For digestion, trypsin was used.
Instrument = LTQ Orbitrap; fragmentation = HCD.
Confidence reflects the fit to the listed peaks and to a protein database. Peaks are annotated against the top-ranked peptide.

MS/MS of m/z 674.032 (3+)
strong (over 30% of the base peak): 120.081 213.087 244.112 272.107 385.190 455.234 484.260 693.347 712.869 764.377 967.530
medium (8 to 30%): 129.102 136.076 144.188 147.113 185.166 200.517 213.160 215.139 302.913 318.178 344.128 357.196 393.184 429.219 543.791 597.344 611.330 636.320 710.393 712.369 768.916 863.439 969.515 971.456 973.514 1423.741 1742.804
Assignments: 272.107 [b2], 244.112 [a2], 712.869 [y14^2 isotope], 385.190 [b3], 455.234 [y4], 710.393 [y7], 611.330 [y6], 712.369 [y14^2], 1423.741 [y14], 213.160 [int(IV)], 185.166 [int(IV-CO)], 357.196 [a3], 597.344 [b5], 129.102 [y1-H2O], 318.178 [y3], 147.113 [y1]
Suggested sequence: [+26.0157]-NMIIVPEMIGSVVGVHNGK
Estimated confidence: 30%
Other candidates: [+26.0157]-NMIVIPEMIGSVVGVHNGK 5%